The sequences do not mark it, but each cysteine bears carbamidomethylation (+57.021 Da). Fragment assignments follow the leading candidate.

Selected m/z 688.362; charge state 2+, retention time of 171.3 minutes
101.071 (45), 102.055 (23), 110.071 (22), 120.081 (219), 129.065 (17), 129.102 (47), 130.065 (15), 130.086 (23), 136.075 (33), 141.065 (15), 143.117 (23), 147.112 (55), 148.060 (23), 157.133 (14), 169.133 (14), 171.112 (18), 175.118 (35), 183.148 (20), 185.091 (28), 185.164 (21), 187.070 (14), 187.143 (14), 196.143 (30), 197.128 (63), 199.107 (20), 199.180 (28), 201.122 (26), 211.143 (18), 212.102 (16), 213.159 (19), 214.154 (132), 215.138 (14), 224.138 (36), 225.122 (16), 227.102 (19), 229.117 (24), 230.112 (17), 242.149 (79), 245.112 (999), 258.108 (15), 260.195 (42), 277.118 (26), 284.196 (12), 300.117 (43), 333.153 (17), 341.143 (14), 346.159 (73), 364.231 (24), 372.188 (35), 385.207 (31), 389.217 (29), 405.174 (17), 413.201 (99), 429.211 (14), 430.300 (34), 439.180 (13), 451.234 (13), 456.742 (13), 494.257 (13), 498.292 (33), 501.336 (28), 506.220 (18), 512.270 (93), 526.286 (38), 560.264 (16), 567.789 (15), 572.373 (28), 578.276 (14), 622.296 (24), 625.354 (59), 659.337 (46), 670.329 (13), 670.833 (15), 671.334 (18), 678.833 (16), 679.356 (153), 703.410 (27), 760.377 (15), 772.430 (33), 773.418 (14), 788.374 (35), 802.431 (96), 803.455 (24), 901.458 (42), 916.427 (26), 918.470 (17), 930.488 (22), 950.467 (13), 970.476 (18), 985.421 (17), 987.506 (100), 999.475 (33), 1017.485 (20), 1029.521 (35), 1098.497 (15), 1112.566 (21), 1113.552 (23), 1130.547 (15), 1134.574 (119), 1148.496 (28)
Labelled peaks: immonium F 120.081; parent-H2O^2 679.356; a2 214.154; y11 1134.574; y10 987.506; y8 802.431; b2 242.149; y1 147.112; y1-H2O 129.102; a1 101.071; y2 260.195; b2-H2O 224.138; b3-NH3 372.188; y4 430.300; b3 389.217; y5 501.336; y6 572.373; y1-NH3 130.086; y9 930.488; y10-NH3 970.476; FGQ internal 333.153; b2-NH3 225.122; DAA internal 258.108; y11^2 567.789; b4-NH3 429.211; y10^2 494.257; y9-H2O^2 456.742; GLL internal 284.196
Suggested sequence: QLFGQDDAAGLLK (99%)
PTMs: none
Calculated mass: 1374.7143 Da
Share of listed intensity explained: 34%
Bond coverage: 9 of 12
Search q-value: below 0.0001
Observed mass: 1374.709 Da
Residues the ladder does not order: Q1-L2, G10-L11

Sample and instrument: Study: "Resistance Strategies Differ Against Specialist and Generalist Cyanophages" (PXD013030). Experimental condition: organism: Synechococcus; treatment: cyanophage infection. Peptides were produced with trypsin as the protease. Which instrument and fragmentation? Q Exactive and HCD.